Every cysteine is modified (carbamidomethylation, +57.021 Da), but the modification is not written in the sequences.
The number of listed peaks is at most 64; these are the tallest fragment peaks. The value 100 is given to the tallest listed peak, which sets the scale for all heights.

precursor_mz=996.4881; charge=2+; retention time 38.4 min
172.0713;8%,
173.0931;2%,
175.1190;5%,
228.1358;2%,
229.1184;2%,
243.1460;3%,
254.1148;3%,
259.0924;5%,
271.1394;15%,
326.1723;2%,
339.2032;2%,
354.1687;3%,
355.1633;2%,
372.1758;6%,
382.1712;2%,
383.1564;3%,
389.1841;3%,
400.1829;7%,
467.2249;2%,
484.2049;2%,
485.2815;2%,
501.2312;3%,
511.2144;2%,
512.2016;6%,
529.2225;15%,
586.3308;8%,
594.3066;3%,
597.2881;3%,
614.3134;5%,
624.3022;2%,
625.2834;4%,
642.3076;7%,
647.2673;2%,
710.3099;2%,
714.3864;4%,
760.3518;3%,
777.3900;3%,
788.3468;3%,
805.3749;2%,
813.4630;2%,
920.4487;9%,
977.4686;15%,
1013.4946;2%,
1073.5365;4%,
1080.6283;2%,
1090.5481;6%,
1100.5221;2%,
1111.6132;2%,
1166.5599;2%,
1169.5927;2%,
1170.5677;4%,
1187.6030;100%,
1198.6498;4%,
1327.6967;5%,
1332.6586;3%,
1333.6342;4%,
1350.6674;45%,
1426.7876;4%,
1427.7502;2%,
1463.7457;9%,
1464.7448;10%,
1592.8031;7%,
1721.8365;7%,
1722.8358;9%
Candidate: NGVEEIYPLGPLNEYER
ID confidence: very high, 99%
PTMs: none
Elemental formula: C89H134N22O30
Order taken from the database: N1-G2, N13-E14, Y15-E16
Peak identities:
  175.12 y1
  467.22 y3
  710.31 y5
  920.45 y7
  977.47 y8
  1090.55 y9
  1187.60 y10
  594.31 y10²⁺
  1350.67 y11
  1463.75 y12
  1592.80 y13
  1721.84 y14
  172.07 b2
  271.14 b3
  400.18 b4
  529.22 b5
  642.31 b6
  805.37 b7
  1169.59 b11
  1073.54 y9-NH3
  1170.57 y10-NH3
  1332.66 y11-H2O
  1333.63 y11-NH3
  254.11 b3-NH3
  382.17 b4-H2O
  383.16 b4-NH3
  511.21 b5-H2O
  512.20 b5-NH3
  624.30 b6-H2O
  625.28 b6-NH3
  788.35 b7-NH3
  243.15 a3
  501.23 a5
  614.31 a6
  228.14 internal-LN
  229.12 internal-VE
  259.09 internal-EE
  354.17 internal-EEI-H2O
  372.18 internal-EEI
  1464.74 y12 M+1
  1722.84 y14 M+1

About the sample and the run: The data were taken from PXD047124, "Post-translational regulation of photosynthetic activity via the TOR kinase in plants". This sample is of Nicotiana benthamiana origin. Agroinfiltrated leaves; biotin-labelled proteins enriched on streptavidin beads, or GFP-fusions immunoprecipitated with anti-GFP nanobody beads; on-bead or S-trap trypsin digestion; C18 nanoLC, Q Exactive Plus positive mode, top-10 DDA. The sample: material: leaf; treatment: AZD-8055 (TOR inhibitor); dose: 10 µM. Cleaved with trypsin. Fragmentation mode: HCD.